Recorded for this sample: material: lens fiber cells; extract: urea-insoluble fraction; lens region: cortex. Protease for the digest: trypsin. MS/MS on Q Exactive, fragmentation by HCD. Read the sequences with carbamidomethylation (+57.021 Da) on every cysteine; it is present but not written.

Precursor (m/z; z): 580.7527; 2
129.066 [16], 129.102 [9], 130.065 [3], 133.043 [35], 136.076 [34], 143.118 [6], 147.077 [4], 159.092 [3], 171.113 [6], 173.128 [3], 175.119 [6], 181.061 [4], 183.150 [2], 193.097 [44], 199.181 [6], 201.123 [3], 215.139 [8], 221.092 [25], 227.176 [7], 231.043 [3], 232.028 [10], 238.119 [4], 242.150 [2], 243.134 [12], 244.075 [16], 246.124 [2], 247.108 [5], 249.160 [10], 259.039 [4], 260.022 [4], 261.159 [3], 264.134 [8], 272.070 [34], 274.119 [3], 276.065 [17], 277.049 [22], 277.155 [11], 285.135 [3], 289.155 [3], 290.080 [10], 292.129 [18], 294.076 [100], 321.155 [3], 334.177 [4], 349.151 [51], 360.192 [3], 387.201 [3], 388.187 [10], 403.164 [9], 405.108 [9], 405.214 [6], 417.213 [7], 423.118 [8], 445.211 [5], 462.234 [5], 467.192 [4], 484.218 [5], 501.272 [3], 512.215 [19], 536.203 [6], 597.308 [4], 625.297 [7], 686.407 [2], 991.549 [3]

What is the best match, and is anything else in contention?
GYQYILECD (prob. 0.99)

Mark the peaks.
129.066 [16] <n/a>, 129.102 [9] <n/a>, 130.065 [3] <n/a>, 133.043 [35] <C(cam) immonium>, 136.076 [34] <Y immonium>, 143.118 [6] <n/a>, 147.077 [4] <n/a>, 159.092 [3] <n/a>, 171.113 [6] <n/a>, 173.128 [3] <n/a>, 175.119 [6] <n/a>, 181.061 [4] <n/a>, 183.150 [2] <n/a>, 193.097 [44] <a2>, 199.181 [6] <int. IL-CO>, 201.123 [3] <n/a>, 215.139 [8] <int. LE-CO>, 221.092 [25] <b2>, 227.176 [7] <int. IL>, 231.043 [3] <n/a>, 232.028 [10] <n/a>, 238.119 [4] <n/a>, 242.150 [2] <n/a>, 243.134 [12] <int. LE>, 244.075 [16] <n/a>, 246.124 [2] <n/a>, 247.108 [5] <n/a>, 249.160 [10] <int. YI-CO>, 259.039 [4] <n/a>, 260.022 [4] <n/a>, 261.159 [3] <n/a>, 264.134 [8] <int. YQ-CO>, 272.070 [34] <int. EC-H2O>, 274.119 [3] <n/a>, 276.065 [17] <y2-H2O>, 277.049 [22] <n/a>, 277.155 [11] <int. YI>, 285.135 [3] <n/a>, 289.155 [3] <n/a>, 290.080 [10] <int. EC>, 292.129 [18] <int. YQ>, 294.076 [100] <y2>, 321.155 [3] <a3>, 334.177 [4] <n/a>, 349.151 [51] <b3>, 360.192 [3] <n/a>, 387.201 [3] <n/a>, 388.187 [10] <n/a>, 403.164 [9] <int. LEC>, 405.108 [9] <y3-H2O>, 405.214 [6] <int. QYI>, 417.213 [7] <n/a>, 423.118 [8] <y3>, 445.211 [5] <n/a>, 462.234 [5] <n/a>, 467.192 [4] <n/a>, 484.218 [5] <a4>, 501.272 [3] <n/a>, 512.215 [19] <b4>, 536.203 [6] <y4>, 597.308 [4] <a5>, 625.297 [7] <b5>, 686.407 [2] <n/a>, 991.549 [3] <n/a>

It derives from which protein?
Beta-crystallin A3 (CRYBA1, P05813), residues 178 to 186.

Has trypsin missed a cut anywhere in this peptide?
Zero missed sites.

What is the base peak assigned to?
Ion: y2. m/z: 294.076. Corresponds to the last 2 residues (CD), charge 1+.

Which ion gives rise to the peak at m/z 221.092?
That's b2 at m/z 221.092, in other words the first 2 residues (GY), charge 1+.